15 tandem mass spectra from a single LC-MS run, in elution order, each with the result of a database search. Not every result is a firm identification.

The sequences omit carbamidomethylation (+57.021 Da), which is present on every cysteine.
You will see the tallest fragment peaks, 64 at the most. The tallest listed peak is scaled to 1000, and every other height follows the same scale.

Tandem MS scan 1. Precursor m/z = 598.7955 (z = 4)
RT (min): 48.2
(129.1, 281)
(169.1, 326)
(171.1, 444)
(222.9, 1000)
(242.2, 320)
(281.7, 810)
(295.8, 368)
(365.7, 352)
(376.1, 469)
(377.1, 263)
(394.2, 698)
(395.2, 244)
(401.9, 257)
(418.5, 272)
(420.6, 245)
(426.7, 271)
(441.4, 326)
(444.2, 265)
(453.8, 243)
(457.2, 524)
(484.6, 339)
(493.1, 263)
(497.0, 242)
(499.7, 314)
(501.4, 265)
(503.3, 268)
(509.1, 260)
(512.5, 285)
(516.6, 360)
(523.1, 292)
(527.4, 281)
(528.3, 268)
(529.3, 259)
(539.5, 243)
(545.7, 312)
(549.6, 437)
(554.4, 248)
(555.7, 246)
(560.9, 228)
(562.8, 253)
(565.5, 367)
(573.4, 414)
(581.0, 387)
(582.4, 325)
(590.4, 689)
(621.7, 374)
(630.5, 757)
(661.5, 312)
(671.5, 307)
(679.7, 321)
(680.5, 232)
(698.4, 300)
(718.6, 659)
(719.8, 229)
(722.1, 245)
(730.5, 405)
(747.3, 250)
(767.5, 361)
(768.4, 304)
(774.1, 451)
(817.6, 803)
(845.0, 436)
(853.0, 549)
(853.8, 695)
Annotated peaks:
295.8	b_5++
394.2	b_3+
395.2	b_3+ M+1
418.5	b_8++
444.2	y_3+
590.4	b_5+
661.5	b_6+
747.3	y_6+
Assignment: HQQPVASSTVNSNKS(ph)STDIRR
Est. probability: 0.35
Next best: HQQPVASSTVNS(ph)NKSSTDIRR (0.25); HQQPVASSTVNSNKSS(ph)TDIRR (0.15); HQQPVASSTVNSNKSST(ph)DIRR (0.10)

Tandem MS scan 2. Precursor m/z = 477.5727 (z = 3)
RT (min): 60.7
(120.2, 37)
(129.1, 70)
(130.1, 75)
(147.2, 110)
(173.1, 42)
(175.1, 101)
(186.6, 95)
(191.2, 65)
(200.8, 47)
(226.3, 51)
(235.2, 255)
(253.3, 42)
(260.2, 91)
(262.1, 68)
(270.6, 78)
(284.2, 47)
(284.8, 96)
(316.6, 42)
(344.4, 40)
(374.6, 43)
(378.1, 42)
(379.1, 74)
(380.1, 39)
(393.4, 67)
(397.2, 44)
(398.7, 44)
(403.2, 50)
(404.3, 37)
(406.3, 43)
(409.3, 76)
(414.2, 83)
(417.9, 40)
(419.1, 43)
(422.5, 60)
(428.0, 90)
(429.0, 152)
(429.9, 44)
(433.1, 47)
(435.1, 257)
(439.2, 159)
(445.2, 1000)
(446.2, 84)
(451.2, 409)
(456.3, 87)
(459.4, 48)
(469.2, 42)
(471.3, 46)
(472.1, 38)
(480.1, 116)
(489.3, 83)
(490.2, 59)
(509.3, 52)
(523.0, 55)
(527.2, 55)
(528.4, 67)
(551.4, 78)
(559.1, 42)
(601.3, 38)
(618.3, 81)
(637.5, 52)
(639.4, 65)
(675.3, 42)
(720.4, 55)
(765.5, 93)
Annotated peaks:
120.2	imm. F
129.1	a_1+
175.1	y_1+
235.2	b_4-H3PO4++
262.1	y_2+
284.8	b_5-H3PO4++
445.2	p-H3PO4+++
480.1	b_8-H3PO4++
489.3	y_4+
618.3	y_5+
765.5	y_6+
Assignment: RRSS(ph)VFENISR
Est. probability: 0.80
Next best: RRS(ph)SVFENISR (0.15)
Protein match: Protein SYG1 (SYG1, P40528); Location: 857-867

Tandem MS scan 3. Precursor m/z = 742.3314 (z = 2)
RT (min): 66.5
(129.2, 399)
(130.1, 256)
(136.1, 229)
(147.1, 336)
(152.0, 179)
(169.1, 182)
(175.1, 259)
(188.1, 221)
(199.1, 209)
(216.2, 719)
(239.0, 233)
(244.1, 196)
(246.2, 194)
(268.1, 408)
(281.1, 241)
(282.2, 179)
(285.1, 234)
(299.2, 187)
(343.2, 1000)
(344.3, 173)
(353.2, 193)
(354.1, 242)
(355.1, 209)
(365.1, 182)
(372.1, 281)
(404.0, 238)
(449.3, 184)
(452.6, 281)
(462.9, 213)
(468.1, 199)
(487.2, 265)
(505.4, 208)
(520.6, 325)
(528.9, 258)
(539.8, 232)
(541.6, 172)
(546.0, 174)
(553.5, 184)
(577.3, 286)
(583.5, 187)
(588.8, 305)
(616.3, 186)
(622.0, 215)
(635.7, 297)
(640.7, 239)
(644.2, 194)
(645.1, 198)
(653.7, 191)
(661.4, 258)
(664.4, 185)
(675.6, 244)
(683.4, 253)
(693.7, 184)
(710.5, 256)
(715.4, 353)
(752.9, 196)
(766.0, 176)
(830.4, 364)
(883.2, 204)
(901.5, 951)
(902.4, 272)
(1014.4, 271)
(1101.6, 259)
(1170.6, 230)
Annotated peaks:
129.2	y_1-H2O+
147.1	y_1+
188.1	a_2+
199.1	b_2-NH3+
216.2	b_2+
246.2	y_2+
285.1	b_3-H3PO4+
343.2	y_3+
365.1	b_3-H2O+
372.1	b_4-H3PO4+
487.2	y_5+
693.7	p-H3PO4++
715.4	y_7+
830.4	y_8+
883.2	b_8+
901.5	y_9+
902.4	y_9+ M+1
1014.4	y_10+
1101.6	y_11+
1170.6	y_12-H3PO4+
Assignment: SQS(ph)SIADNNGSPVK
Est. probability: 0.95
Chemical formula: C56H95N18O27P; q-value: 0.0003; Protein match: Nucleolar protein NET1 (NET1, P47035); Location: 437-450

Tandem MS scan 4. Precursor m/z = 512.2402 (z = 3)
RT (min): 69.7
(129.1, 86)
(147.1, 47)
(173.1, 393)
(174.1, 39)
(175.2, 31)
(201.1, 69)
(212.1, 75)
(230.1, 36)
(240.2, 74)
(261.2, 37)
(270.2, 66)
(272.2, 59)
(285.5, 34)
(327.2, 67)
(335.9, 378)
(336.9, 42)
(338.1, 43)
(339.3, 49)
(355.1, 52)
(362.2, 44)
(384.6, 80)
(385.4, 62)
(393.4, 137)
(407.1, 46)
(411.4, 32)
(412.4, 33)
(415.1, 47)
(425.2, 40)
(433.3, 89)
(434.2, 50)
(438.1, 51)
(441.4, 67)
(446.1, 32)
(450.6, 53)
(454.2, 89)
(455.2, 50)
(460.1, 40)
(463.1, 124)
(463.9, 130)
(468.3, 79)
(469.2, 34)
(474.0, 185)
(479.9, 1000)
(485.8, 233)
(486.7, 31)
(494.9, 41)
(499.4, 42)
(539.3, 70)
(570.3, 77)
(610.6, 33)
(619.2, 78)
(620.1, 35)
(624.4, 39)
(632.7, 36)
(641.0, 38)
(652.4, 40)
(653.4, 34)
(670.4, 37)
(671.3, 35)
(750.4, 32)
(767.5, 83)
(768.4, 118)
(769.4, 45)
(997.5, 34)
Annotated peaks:
129.1	y_1-H2O+
147.1	y_1+
173.1	a_2+
201.1	b_2+
261.2	y_2+
270.2	b_3-H3PO4+
362.2	y_3+
407.1	b_4-H2O+
425.2	b_4+
433.3	y_4+
479.9	p-H3PO4+++
570.3	y_5+
767.5	b_7+
768.4	y_7+
769.4	y_7+ M+1
997.5	y_9+
Assignment: SLS(ph)GIDNPTHATNK
Est. probability: 0.90
Next best: S(ph)LSGIDNPTHATNK (0.10)
Chemical formula: C60H100N19O26P; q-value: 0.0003; Protein match: Protein GIS4 (GIS4, Q04233); Location: 729-742

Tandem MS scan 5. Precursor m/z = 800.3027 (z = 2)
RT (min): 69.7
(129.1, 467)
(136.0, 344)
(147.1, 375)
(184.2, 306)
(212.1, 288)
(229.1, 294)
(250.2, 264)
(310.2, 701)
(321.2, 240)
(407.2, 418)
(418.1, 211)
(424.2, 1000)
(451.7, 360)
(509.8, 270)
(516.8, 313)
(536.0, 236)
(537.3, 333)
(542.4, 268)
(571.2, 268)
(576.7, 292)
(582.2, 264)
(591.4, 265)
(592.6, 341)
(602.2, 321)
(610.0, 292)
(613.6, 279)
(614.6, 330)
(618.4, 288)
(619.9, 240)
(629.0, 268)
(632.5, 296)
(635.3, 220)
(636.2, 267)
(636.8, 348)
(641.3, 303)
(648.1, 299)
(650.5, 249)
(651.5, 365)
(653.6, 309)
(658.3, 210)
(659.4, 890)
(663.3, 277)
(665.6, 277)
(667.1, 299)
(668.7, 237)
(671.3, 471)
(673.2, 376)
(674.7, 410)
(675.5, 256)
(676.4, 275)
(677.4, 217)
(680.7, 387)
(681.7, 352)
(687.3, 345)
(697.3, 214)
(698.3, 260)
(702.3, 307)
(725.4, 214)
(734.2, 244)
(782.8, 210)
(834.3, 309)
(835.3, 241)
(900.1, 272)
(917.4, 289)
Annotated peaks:
129.1	y_1-H2O+
136.0	imm. Y
147.1	y_1+
212.1	b_2-NH3+
229.1	b_2+
310.2	y_2+
424.2	y_3+
537.3	y_4+
651.5	y_5+
834.3	y_7-H3PO4+
Assignment: NNGS(ph)NTS(ph)NNINYK
Est. probability: 0.65
Next best: NNGSNT(ph)S(ph)NNINYK (0.15); NNGS(ph)NT(ph)SNNINYK (0.15)
Protein match: Uncharacterized membrane protein TOS7 (TOS7, Q08157); Location: 331-343

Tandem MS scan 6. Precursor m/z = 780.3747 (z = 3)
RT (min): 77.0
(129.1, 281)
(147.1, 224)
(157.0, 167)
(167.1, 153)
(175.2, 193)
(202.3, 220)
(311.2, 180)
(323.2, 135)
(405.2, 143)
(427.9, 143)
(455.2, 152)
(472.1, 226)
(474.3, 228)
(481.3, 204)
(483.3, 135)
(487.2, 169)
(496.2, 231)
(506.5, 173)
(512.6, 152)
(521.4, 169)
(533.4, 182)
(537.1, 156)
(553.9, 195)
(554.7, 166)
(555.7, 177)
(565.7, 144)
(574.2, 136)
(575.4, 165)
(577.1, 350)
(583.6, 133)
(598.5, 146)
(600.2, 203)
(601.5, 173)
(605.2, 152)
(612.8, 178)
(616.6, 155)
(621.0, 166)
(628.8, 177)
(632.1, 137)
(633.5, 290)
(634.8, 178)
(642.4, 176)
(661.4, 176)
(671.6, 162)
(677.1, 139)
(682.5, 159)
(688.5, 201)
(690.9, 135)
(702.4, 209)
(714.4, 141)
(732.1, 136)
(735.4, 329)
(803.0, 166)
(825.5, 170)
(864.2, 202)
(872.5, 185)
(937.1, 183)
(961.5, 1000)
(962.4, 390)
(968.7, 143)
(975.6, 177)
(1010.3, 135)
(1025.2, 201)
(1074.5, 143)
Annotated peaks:
175.2	y_1+
202.3	b_2+ or b_4++
405.2	y_3+
577.1	b_10++ or y_5+
600.2	b_6-H3PO4+
633.5	b_11++
735.4	y_7+
803.0	b_14++
864.2	y_8+
961.5	y_9+
962.4	y_9+ M+1
1074.5	y_10+
Assignment: NSSNS(ph)KPTQQIIPEGTATTER
Est. probability: 0.45
Next best: NSS(ph)NSKPTQQIIPEGTATTER (0.35); NS(ph)SNSKPTQQIIPEGTATTER (0.10); NSSNSKPT(ph)QQIIPEGTATTER (0.05)
Protein match: Zinc finger protein MSN4 (MSN4, P33749); Location: 293-313

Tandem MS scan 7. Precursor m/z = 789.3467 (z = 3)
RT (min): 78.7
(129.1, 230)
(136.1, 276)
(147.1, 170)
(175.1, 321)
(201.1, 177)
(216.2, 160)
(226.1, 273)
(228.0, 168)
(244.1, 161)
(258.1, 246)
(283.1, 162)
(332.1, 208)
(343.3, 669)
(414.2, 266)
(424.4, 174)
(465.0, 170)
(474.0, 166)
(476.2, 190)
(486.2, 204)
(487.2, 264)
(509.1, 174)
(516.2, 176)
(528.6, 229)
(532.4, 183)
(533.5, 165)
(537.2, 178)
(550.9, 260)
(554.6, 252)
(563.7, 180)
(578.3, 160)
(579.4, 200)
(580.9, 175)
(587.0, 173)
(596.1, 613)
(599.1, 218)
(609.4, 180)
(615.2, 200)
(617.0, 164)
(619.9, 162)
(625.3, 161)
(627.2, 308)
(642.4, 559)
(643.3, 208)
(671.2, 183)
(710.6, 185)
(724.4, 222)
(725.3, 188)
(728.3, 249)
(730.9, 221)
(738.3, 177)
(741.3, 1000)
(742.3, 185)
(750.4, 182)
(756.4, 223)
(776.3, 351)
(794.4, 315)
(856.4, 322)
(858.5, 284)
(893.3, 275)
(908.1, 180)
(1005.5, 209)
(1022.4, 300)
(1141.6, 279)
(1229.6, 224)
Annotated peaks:
175.1	y_1+
216.2	a_2+
226.1	b_2-H2O+
244.1	b_2+
343.3	y_3+
414.2	y_4+
509.1	b_4+
578.3	b_5-H2O+
596.1	b_5+
625.3	y_6-NH3+
642.4	y_6+
643.3	y_6+ M+1
724.4	y_7-NH3+
741.3	y_7+
742.3	y_7+ M+1
776.3	b_7-H2O+
794.4	b_7+
856.4	y_8+
893.3	b_8+
1022.4	b_9+
Assignment: NEQHSPTVESSS(ph)FDVNNAPAR
Est. probability: 0.35
Next best: NEQHSPTVESS(ph)SFDVNNAPAR (0.35); NEQHSPTVES(ph)SSFDVNNAPAR (0.25)
Protein match: Protein RCR2 (RCR2, Q03446); Location: 185-205

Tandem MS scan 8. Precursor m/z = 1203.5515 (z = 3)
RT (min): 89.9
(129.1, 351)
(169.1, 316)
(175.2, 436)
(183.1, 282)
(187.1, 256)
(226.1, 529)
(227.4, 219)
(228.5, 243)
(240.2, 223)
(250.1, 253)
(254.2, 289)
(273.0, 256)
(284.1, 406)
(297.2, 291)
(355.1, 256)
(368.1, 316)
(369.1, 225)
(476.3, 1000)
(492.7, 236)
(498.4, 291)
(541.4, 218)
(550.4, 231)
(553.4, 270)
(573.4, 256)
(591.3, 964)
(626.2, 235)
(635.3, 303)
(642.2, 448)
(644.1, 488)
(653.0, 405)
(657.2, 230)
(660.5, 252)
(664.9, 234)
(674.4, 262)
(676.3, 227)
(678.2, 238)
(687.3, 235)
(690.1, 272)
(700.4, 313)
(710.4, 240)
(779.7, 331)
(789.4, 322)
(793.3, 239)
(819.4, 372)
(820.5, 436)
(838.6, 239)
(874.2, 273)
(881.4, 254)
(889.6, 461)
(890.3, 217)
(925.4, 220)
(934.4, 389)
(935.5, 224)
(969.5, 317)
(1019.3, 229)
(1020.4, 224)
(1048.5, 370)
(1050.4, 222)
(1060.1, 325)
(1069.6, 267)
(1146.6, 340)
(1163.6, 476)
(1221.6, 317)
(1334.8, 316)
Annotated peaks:
169.1	b_2-H2O+
175.2	y_1+
187.1	b_2+
476.3	y_4+
591.3	y_5+
653.0	b_13++
687.3	b_7+
819.4	y_7+
934.4	y_8+
935.5	y_8+ M+1
1048.5	y_9+
1146.6	b_11+
1163.6	y_10+
1334.8	y_12+
Assignment: VSSNNNASKEDGTIINGTIEDDGNDNDEVDTTVR
Est. probability: 0.90
Chemical formula: C142H230N44O66; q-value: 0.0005; Protein match: Nucleolar protein NET1 (NET1, P47035); Location: 572-605

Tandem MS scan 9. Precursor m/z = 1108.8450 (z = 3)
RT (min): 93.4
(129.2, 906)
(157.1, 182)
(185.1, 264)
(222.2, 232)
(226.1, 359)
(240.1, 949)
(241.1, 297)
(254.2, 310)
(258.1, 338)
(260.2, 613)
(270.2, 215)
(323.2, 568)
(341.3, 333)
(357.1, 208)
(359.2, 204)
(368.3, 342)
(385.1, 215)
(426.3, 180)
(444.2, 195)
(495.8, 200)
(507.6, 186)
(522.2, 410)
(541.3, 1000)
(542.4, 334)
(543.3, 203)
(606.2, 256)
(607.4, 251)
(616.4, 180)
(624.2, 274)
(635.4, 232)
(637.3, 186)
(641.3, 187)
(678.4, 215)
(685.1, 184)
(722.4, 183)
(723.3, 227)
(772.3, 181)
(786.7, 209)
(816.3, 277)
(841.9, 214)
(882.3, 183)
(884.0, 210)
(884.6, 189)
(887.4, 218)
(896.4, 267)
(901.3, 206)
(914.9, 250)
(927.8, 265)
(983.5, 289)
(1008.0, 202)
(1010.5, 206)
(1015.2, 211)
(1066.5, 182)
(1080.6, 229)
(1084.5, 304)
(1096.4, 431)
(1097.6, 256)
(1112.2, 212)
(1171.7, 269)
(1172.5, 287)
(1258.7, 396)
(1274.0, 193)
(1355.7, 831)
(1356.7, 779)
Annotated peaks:
129.2	y_1-H2O+
240.1	b_2-H2O+
258.1	b_2+
260.2	y_2+
341.3	b_3-H2O+
359.2	b_3+
522.2	y_4+
624.2	b_6-H2O+
635.4	y_5+
678.4	y_13++
722.4	y_6+
884.0	b_15-H2O++
896.4	y_8+
983.5	y_9+
1084.5	y_10+
1112.2	b_20-H2O++
1171.7	y_11+ or b_21++
1355.7	y_13+
1356.7	y_13+ M+1
Assignment: EKTPSVS(ph)ETKTEEEENAPSSTSSSSIFDIK
Est. probability: 0.45
Next best: EKTPSVSET(ph)KTEEEENAPSSTSSSSIFDIK (0.15); EKTPSVSETKT(ph)EEEENAPSSTSSSSIFDIK (0.10); EKTPS(ph)VSETKTEEEENAPSSTSSSSIFDIK (0.10)
Protein match: DNA topoisomerase 2 (TOP2, P06786); Location: 1248-1277

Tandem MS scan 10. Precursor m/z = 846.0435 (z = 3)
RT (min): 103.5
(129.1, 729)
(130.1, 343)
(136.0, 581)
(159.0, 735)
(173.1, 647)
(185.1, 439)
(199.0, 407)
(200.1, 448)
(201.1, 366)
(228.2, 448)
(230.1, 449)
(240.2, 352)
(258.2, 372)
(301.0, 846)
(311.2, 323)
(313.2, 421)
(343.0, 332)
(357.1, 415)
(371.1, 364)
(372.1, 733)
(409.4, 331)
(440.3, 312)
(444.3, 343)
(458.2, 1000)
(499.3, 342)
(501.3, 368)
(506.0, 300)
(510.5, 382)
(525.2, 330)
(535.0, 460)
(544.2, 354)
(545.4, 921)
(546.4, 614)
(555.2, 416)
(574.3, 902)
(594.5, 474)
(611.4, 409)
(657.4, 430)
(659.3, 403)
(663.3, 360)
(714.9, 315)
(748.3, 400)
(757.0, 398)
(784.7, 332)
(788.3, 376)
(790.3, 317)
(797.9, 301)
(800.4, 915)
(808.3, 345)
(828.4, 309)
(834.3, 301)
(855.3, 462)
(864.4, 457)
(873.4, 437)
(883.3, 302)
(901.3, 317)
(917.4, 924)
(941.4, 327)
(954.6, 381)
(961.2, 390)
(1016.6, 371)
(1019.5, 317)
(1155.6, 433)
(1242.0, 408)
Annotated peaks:
129.1	y_1-H2O+
230.1	b_2+
301.0	b_3+
458.2	y_4+
545.4	y_5+
659.3	y_6+
788.3	y_7+
917.4	y_8+
954.6	y_16++
1016.6	y_9+
1019.5	b_9+
Assignment: QTAQLSNEFCS(ph)SSVEENSPTIK
Est. probability: 0.35
Next best: QTAQLSNEFCSS(ph)SVEENSPTIK (0.35); QTAQLSNEFCSSS(ph)VEENSPTIK (0.25)
Protein match: Vacuolar basic amino acid transporter VSB1 (VSB1, P53273); Location: 90-111

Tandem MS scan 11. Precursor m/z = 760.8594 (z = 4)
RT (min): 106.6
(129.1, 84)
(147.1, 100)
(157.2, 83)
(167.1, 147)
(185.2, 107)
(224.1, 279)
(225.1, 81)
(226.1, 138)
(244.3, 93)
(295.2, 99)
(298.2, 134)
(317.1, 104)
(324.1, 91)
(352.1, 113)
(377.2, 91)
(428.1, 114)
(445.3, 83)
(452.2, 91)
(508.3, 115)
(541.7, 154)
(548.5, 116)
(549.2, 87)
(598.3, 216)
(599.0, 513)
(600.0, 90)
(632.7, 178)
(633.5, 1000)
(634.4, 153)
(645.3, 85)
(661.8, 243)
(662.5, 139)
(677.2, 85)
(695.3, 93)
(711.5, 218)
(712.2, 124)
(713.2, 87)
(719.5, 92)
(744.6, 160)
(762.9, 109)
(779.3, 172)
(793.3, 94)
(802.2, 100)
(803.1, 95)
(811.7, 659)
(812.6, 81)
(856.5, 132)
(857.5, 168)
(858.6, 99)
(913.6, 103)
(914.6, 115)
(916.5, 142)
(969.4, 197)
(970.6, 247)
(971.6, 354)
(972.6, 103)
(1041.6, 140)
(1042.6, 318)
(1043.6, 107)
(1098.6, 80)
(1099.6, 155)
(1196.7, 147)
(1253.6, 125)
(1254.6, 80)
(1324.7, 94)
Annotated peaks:
157.2	b_2-H3PO4+ or y_1-H2O+
244.3	y_2-H2O+ or b_3-H3PO4+
324.1	b_3-H2O+
428.1	b_5-H3PO4+
719.5	y_13++
762.9	y_14++
779.3	y_7+
793.3	b_8-H2O+ or b_16-H2O++
811.7	y_15++
916.5	y_8+
969.4	y_18++
1253.6	y_11+
1254.6	y_11+ M+1
1324.7	y_12+
Assignment: S(ph)SSPSPSTPPVTTLPSLASSYHSNTQSSR
Est. probability: 0.30
Next best: SSS(ph)PSPSTPPVTTLPSLASSYHSNTQSSR (0.30); SS(ph)SPSPSTPPVTTLPSLASSYHSNTQSSR (0.25)
Protein match: Protein SDS23 (SDS23, P53172); Location: 398-426

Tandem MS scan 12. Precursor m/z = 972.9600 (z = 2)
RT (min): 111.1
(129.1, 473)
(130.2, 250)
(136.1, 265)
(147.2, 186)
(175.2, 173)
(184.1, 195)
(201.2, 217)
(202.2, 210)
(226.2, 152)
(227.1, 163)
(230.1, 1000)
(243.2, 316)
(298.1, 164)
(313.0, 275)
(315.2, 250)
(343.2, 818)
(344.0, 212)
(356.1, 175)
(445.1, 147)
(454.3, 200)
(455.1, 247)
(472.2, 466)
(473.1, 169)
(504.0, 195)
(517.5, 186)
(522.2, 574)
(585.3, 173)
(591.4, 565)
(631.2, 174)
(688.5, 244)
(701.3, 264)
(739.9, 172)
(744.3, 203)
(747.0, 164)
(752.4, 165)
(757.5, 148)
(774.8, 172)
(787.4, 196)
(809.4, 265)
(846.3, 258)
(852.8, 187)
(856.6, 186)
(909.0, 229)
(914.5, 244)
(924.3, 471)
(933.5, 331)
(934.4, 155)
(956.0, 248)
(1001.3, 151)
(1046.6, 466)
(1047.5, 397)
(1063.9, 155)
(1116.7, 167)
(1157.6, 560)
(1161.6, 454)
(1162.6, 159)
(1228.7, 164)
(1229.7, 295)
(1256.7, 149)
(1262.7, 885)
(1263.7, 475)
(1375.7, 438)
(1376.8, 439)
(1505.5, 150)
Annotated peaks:
129.1	y_1-H2O+
136.1	imm. Y
147.2	y_1+
230.1	b_2+
315.2	a_3+
343.2	b_3+
454.3	b_4-H2O+
455.1	b_4-NH3+
472.2	b_4+
473.1	b_4+ M+1
585.3	b_5+
591.4	y_5-H3PO4+
688.5	y_12-H3PO4++
809.4	y_14-H3PO4++
846.3	y_7-H3PO4+
914.5	b_8+
924.3	p-H3PO4++
933.5	y_8-H3PO4+
934.4	y_8-H3PO4+ M+1
1001.3	b_9+
1046.6	y_9-H3PO4+
1157.6	b_10+
1161.6	y_10-H3PO4+
1162.6	y_10-H3PO4+ M+1
1228.7	a_11+
1256.7	b_11+
1262.7	y_11-H3PO4+
1263.7	y_11-H3PO4+ M+1
1375.7	y_12-H3PO4+
1376.8	y_12-H3PO4+ M+1
Assignment: NDLELTDLSRVPS(ph)YDK
Est. probability: 0.99
Chemical formula: C80H130N21O33P; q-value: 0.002; Protein match: Protein ROD1 (ROD1, Q02805); Location: 629-644

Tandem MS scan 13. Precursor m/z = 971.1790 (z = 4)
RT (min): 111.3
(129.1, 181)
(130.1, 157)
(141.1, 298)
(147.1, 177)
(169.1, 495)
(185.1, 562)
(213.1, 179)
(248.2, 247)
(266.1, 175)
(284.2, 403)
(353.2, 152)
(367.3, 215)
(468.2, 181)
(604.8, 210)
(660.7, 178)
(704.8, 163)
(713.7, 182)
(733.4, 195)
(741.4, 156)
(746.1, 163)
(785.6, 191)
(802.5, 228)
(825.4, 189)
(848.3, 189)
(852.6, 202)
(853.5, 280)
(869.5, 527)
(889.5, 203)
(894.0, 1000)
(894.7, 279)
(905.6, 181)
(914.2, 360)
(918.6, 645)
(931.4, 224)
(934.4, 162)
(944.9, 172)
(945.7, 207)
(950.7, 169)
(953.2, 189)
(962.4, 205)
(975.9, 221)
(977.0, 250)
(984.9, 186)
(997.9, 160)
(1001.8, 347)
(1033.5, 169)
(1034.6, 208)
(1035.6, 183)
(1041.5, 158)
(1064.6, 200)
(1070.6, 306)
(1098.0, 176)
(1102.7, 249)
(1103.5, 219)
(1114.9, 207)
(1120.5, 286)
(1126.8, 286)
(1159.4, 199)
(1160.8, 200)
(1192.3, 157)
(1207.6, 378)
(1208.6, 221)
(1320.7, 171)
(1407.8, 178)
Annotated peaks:
129.1	y_1-H2O+
147.1	y_1+
185.1	a_2+
213.1	b_2+
248.2	y_2+
353.2	a_4+
367.3	y_6++
733.4	y_6+
802.5	y_15++
848.3	y_7+
944.9	y_18-H3PO4++
950.7	y_17++
962.4	y_8+
1001.8	y_19-H3PO4++
1033.5	y_9+
1120.5	y_10+
1207.6	y_11+
1208.6	y_11+ M+1
1320.7	y_12+
1407.8	y_13+
Assignment: LVPADS(ph)DEEEYETSHISDT(ph)PVSLSSANDRESLTK
Est. probability: 0.25
Next best: LVPADSDEEEYETSHIS(ph)DT(ph)PVSLSSANDRESLTK (0.25); LVPADS(ph)DEEEYETSHIS(ph)DTPVSLSSANDRESLTK (0.15); LVPADSDEEEYETS(ph)HISDT(ph)PVSLSSANDRESLTK (0.10)

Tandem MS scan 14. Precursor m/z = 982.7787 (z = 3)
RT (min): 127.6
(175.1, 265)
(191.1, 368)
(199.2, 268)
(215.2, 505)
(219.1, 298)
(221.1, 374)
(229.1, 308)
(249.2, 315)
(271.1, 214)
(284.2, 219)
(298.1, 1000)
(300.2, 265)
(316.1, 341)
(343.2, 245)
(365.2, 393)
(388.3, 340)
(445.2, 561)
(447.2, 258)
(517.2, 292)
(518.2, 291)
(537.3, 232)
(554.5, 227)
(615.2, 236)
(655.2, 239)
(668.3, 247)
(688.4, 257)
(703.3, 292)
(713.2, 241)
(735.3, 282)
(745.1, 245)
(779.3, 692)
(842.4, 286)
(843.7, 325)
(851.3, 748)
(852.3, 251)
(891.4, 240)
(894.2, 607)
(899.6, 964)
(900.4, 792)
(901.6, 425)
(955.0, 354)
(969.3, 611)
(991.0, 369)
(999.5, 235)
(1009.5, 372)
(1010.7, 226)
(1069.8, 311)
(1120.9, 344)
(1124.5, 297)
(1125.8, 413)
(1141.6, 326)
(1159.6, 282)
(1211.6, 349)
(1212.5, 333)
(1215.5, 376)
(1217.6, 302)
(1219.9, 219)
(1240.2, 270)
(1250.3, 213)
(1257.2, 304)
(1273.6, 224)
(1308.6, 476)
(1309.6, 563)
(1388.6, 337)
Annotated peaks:
175.1	y_1+
191.1	a_2+
219.1	b_2+
447.2	y_4+
779.3	y_7+
851.3	b_7+
852.3	b_7+ M+1
894.2	y_8+
969.3	b_17++
999.5	y_19-H3PO4++
1009.5	y_9+
1010.7	y_9+ M+1
1124.5	y_10+
1141.6	b_20++
1211.6	y_11+
1212.5	y_11+ M+1
1215.5	b_21++ or b_11-H3PO4+
1308.6	y_12+
Assignment: AFESFLRPPST(ph)PDLPSDDDNFAANSR
Est. probability: 0.50
Next best: AFESFLRPPS(ph)TPDLPSDDDNFAANSR (0.35); AFES(ph)FLRPPSTPDLPSDDDNFAANSR (0.10)
Protein match: Uncharacterized protein YLR149C (YLR149C, Q99296); Location: 636-661

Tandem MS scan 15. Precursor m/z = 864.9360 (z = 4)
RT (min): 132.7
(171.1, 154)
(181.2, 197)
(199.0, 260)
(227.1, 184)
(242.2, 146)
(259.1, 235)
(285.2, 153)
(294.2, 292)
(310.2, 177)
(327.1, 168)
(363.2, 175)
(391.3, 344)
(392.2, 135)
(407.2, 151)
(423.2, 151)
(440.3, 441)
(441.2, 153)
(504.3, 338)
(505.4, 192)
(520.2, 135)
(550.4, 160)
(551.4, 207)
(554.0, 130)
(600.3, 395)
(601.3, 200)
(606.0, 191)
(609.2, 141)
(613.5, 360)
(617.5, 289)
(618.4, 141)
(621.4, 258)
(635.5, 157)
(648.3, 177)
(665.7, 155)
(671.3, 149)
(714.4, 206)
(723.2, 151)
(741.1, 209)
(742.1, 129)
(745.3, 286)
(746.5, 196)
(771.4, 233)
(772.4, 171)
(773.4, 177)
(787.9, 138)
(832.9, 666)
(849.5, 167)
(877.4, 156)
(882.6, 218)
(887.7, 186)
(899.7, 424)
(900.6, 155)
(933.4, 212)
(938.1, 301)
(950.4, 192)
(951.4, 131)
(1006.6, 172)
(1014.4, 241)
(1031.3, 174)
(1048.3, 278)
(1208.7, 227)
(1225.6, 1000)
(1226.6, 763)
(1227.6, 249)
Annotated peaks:
259.1	b_3+
600.3	y_5+
601.3	y_5+ M+1
613.5	y_11++
714.4	y_6+
771.4	y_7+
832.9	b_17++
950.4	b_11-H3PO4+
951.4	b_11-H3PO4+ M+1
1014.4	y_9+
1031.3	b_11-NH3+
1048.3	b_11+
1225.6	y_11+
1226.6	y_11+ M+1
Assignment: SNGAPTNAS(ph)PAPPPVILQPTLQPNDQGNPLNTR
Est. probability: 0.70
Next best: SNGAPT(ph)NASPAPPPVILQPTLQPNDQGNPLNTR (0.10); S(ph)NGAPTNASPAPPPVILQPTLQPNDQGNPLNTR (0.05)
Protein match: General transcriptional corepressor CYC8 (CYC8, P14922); Location: 421-453

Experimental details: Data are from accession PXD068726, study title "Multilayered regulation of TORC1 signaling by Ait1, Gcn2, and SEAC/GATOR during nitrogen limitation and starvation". The sample was obtained from Saccharomyces cerevisiae. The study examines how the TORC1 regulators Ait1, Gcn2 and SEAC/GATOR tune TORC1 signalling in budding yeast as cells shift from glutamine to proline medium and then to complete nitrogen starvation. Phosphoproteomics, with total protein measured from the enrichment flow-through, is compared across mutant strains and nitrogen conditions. Digestion protease: trypsin. Instrument of acquisition: Orbitrap Fusion Lumos. Fragments were measured at unit resolution, so match them within 0.5 m/z.